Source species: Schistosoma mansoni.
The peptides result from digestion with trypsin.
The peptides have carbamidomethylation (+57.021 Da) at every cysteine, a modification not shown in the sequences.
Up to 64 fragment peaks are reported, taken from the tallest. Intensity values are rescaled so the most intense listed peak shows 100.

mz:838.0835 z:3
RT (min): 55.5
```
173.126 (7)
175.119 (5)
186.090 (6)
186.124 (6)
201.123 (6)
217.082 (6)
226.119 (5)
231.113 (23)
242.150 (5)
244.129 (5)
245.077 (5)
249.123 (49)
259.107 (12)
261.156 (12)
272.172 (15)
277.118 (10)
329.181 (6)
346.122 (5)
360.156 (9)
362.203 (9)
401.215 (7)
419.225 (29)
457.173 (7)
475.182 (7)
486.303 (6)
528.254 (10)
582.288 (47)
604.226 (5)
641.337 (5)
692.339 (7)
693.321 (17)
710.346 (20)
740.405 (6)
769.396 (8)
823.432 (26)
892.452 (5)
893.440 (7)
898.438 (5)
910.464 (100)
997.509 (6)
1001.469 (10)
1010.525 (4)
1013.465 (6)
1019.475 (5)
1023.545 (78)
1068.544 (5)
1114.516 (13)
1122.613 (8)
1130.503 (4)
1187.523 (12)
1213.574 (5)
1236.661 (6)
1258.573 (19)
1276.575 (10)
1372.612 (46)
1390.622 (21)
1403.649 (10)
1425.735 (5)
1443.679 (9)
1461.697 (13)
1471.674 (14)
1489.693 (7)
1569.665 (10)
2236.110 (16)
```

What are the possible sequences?
1. EFTDEQLREGANVISLQYGTNK | 0.99

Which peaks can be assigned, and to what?
201.123 internal-IS, 217.082 internal-TD, 242.150 internal-QL, 244.129 y2-NH3, 245.077 internal-DE, 249.123 a2, 259.107 b2-H2O, 261.156 y2, 277.118 b2, 329.181 internal-SLQ, 346.122 internal-TDE, 360.156 b3-H2O, 362.203 y3, 401.215 y4-H2O, 419.225 y4, 475.182 b4-H2O, 582.288 y5, 604.226 b5-H2O, 692.339 y6-H2O, 693.321 y6-NH3, 710.346 y6, 823.432 y7, 892.452 y8-H2O, 893.440 y8-NH3, 910.464 y8, 1001.469 b8-H2O, 1010.525 y18^2, 1019.475 b8, 1023.545 y9, 1122.613 y10, 1130.503 b9-H2O, 1187.523 b10-H2O, 1236.661 y11, 1258.573 b11-H2O, 1276.575 b11, 1372.612 b12-H2O, 1390.622 b12, 1461.697 a13, 1471.674 b13-H2O, 1489.693 b13, 2236.110 y20

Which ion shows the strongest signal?
m/z 910.464 corresponds to y8, i.e. the last 8 residues (SLQYGTNK), charge 1+.